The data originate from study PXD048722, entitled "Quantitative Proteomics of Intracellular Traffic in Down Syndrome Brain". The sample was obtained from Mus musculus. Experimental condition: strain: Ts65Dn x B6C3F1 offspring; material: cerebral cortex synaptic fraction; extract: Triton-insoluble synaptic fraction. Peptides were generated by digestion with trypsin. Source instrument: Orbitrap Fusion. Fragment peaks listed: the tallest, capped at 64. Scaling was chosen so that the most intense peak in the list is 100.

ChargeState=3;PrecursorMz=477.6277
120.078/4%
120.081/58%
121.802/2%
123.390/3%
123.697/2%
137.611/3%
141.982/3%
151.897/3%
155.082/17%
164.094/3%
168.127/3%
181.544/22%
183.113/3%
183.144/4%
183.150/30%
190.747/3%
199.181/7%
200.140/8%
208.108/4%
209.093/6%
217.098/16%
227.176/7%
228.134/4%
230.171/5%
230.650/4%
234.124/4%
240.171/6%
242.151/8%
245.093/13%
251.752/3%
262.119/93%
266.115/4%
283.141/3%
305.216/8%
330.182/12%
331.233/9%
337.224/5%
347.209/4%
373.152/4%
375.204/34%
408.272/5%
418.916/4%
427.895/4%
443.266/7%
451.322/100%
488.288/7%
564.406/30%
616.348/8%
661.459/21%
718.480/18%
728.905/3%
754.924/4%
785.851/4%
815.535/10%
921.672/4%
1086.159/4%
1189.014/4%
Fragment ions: F immonium 120.081, int PG 155.082, int II-CO 199.181, int NI-CO 200.140, int II 227.176, int NI 228.134, a2 234.124, int IQ 242.151, b2-NH3 245.093, b2 262.119, int QPG 283.141, cleaved tag 305.216, y3^2 331.233, a3 347.209, b3 375.204, y5^2 408.272, y1 451.322, b4 488.288, y2 564.406, b5 616.348, y3 661.459, y4 718.480, y5 815.535
Interpretation: FNIIQPGPIK(+304.21)
Certainty: very strong
Alternative assignments: none
Modifications: a TMTpro tag on K10 | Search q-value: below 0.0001 | Taxon: Mus musculus | Observed mass: 1429.861 Da